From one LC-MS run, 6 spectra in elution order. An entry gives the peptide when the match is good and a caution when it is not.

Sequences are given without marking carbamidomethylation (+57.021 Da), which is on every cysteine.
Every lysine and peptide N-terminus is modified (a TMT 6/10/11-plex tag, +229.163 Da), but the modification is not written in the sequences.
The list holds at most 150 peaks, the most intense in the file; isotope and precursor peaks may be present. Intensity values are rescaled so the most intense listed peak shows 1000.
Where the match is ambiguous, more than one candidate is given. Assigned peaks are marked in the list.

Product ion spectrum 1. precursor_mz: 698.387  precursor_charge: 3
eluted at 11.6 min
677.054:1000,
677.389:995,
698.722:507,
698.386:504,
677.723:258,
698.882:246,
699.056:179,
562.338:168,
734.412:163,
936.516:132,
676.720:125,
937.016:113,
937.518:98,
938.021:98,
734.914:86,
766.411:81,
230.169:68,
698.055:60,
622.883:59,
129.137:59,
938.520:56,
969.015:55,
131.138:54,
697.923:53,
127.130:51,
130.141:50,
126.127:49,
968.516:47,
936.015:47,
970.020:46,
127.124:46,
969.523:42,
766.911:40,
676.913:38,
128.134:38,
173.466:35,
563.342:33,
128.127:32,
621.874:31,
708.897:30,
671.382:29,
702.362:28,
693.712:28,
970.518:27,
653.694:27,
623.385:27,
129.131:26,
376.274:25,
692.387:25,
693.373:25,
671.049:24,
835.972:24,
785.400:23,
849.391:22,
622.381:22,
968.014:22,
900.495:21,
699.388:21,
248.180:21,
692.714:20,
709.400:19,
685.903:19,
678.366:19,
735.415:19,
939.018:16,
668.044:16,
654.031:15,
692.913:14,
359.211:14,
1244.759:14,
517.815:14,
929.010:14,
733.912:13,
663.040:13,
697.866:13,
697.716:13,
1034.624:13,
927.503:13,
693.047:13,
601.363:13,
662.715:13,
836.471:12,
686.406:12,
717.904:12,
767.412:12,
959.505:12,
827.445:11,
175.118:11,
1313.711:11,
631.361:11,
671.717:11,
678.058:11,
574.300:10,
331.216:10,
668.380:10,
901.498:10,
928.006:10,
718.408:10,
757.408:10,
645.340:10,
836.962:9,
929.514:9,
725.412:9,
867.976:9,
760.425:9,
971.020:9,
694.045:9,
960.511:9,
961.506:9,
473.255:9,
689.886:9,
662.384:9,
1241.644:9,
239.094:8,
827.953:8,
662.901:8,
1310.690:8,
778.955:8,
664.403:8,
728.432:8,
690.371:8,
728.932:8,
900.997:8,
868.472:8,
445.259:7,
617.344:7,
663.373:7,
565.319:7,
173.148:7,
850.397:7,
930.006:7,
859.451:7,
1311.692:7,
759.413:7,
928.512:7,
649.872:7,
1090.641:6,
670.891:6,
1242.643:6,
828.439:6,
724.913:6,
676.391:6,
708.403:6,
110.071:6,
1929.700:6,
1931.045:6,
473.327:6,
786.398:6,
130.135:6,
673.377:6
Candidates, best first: no peptide assigned

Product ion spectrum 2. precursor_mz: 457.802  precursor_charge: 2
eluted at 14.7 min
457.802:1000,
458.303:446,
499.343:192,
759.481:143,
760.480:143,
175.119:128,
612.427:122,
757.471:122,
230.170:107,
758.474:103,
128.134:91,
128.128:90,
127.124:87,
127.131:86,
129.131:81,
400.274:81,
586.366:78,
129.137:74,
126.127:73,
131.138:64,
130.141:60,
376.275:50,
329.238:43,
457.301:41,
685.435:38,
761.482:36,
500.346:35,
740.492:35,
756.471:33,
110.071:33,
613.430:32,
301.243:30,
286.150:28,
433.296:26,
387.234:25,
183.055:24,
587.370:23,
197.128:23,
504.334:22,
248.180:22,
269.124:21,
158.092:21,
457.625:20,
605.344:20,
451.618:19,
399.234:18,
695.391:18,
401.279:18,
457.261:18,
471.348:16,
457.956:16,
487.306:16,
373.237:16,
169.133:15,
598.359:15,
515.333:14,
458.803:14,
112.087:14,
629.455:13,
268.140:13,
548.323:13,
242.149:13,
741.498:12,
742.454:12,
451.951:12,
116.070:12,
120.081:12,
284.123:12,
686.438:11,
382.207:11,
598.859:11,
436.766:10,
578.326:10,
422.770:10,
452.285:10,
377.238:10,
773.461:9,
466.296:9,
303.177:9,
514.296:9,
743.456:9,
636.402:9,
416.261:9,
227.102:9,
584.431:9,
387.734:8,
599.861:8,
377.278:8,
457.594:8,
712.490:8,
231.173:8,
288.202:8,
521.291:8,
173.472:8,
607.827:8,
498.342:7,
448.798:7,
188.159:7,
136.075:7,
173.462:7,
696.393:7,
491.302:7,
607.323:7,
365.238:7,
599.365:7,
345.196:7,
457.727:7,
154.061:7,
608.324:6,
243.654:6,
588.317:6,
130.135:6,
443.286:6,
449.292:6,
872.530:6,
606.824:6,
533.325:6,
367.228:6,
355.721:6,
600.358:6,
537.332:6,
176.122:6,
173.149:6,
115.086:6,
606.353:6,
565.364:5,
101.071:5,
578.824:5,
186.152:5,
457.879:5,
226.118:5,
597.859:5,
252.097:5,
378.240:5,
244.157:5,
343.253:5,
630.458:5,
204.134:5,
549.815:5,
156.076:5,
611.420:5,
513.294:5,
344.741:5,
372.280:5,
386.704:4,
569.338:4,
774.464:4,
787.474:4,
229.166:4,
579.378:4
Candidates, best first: not identified

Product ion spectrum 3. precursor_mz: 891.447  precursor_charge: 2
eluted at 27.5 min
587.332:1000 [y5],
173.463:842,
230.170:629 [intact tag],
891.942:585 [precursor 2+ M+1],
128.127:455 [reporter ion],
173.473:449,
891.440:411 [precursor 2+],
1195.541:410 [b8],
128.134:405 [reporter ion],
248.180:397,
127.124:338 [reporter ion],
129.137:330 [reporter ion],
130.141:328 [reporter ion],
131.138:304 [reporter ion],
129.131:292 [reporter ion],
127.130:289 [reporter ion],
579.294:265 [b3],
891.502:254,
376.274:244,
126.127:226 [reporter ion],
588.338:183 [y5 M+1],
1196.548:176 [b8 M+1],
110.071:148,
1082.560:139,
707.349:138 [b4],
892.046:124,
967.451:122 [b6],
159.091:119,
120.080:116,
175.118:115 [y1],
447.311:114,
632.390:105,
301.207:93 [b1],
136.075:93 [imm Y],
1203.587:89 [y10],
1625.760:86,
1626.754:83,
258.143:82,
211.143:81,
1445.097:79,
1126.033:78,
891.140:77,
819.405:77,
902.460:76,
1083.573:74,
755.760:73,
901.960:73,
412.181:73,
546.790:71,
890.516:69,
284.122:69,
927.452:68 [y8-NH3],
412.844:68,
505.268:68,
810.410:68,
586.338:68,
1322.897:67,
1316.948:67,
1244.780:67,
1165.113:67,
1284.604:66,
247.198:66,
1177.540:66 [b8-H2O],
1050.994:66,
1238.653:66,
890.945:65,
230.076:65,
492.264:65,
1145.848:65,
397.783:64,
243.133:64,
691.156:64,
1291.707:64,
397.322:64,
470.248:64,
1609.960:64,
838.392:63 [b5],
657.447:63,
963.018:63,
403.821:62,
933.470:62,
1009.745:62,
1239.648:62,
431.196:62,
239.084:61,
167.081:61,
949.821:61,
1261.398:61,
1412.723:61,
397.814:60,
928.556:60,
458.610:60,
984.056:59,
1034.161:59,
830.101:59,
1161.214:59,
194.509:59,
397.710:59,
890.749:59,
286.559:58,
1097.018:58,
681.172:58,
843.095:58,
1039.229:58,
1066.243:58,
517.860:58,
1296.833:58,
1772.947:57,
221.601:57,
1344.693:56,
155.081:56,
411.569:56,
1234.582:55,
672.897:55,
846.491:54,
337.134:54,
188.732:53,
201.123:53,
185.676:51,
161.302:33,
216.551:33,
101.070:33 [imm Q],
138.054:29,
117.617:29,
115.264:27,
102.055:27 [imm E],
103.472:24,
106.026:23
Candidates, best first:
1. AYDQMEIDPLMAR (possible)

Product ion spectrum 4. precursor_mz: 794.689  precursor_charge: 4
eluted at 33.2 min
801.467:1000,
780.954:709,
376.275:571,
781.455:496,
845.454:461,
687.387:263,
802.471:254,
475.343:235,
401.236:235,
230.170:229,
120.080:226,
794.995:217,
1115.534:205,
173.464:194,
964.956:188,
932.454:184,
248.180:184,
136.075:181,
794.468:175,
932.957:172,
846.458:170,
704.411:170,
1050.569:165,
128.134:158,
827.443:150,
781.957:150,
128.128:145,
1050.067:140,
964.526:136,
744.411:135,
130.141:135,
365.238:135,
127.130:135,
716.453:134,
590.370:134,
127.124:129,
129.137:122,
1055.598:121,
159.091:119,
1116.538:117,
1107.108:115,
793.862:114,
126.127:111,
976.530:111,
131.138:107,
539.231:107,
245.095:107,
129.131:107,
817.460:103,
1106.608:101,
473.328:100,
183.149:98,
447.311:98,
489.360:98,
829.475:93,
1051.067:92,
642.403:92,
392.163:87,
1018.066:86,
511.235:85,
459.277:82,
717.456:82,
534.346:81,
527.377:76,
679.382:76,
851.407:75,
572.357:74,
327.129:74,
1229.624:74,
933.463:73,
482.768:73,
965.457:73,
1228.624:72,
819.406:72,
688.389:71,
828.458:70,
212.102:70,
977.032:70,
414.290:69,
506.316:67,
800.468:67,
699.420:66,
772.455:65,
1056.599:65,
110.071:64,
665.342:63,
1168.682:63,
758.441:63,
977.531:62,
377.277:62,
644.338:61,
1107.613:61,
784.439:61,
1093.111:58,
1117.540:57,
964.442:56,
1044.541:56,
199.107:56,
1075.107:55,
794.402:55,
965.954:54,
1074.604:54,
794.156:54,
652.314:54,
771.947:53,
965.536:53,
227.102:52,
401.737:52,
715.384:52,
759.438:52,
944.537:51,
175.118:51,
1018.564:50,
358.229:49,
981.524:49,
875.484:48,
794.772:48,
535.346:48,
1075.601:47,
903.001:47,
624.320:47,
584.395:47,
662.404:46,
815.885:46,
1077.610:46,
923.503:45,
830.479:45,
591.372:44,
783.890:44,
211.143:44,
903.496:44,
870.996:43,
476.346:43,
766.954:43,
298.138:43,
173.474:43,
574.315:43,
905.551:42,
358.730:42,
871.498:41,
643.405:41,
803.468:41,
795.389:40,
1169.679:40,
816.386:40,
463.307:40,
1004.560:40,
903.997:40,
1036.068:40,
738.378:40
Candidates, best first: unidentified

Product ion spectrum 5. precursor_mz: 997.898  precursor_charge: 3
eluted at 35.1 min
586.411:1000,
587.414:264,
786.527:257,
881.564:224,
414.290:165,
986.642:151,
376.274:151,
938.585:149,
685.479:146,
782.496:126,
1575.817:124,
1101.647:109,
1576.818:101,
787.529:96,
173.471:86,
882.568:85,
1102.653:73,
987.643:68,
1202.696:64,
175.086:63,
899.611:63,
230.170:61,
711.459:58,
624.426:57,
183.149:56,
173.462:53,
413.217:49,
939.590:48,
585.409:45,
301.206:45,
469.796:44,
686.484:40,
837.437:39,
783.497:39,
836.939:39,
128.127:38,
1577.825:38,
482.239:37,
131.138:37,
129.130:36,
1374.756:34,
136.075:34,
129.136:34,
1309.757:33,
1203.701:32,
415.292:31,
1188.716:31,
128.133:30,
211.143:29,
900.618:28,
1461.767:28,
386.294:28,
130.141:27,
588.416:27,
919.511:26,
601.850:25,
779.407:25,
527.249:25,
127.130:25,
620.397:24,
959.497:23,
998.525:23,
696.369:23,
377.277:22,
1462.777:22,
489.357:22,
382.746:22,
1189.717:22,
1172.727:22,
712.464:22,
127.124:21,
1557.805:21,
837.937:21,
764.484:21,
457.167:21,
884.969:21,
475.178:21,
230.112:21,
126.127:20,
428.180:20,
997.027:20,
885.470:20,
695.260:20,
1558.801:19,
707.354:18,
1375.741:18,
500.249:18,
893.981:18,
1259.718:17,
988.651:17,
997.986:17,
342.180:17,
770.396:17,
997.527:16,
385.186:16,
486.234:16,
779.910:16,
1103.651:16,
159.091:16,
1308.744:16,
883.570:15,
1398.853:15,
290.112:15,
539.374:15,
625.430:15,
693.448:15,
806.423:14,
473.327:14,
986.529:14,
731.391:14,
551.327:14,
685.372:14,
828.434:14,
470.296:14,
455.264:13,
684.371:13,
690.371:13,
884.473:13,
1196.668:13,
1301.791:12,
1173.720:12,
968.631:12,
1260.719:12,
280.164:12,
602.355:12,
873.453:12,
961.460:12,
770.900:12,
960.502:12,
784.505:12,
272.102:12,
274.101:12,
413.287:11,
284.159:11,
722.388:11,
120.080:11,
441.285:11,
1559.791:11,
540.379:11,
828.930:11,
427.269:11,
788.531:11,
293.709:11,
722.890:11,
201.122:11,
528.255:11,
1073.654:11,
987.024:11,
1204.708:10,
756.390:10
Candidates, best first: unassigned

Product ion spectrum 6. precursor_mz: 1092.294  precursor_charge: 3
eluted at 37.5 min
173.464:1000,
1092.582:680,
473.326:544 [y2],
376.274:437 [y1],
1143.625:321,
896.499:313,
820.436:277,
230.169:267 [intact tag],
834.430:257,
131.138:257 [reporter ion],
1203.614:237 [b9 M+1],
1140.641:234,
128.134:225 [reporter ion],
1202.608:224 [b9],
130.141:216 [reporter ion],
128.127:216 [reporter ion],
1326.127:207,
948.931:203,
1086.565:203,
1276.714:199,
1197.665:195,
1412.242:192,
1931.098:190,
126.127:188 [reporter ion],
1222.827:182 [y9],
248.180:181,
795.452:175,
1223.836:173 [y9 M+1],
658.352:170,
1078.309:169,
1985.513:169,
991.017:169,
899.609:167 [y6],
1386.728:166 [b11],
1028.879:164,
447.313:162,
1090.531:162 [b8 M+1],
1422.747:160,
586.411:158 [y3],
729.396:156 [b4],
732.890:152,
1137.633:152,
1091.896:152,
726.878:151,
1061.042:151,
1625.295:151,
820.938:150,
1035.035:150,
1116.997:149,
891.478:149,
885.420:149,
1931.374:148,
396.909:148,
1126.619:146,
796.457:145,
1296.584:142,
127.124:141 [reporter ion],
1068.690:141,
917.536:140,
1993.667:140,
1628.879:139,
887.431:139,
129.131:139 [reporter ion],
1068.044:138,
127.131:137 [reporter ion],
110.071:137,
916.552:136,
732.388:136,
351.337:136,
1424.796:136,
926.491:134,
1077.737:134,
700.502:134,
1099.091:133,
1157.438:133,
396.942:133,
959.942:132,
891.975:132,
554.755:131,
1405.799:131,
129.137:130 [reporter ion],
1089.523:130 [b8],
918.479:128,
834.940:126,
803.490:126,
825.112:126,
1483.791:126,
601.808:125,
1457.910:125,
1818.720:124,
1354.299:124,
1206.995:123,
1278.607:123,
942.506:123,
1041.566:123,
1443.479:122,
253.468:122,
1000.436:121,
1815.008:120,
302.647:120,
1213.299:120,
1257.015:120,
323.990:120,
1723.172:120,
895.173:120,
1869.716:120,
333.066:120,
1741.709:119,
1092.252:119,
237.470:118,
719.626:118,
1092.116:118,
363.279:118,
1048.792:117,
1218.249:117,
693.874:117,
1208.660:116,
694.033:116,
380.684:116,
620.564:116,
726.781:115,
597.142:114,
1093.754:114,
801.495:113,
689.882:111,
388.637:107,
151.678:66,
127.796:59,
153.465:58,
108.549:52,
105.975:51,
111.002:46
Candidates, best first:
1. EEQLSESGLIALQGPEAAPILSLLLPK (probable)
Mods: only the fixed ones
Monoisotopic mass: 3273.8841 Da
Order taken from the database: E1-L4, S5-G8, I10-A11, L12-A18, P19-L21, S22-L24

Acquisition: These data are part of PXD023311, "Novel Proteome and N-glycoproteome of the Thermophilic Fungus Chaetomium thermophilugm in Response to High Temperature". Organism of origin: Thermochaetoides thermophila. Sample conditions: strain: CGMCC 3.17990; material: mycelium; medium: CCM medium; time: 3 days growth; temperature: 30, 50 and 55 °C mixed in one TMT set; fraction: 10. Enzymatic digestion was performed using trypsin. Instrument: Q Exactive Plus, HCD.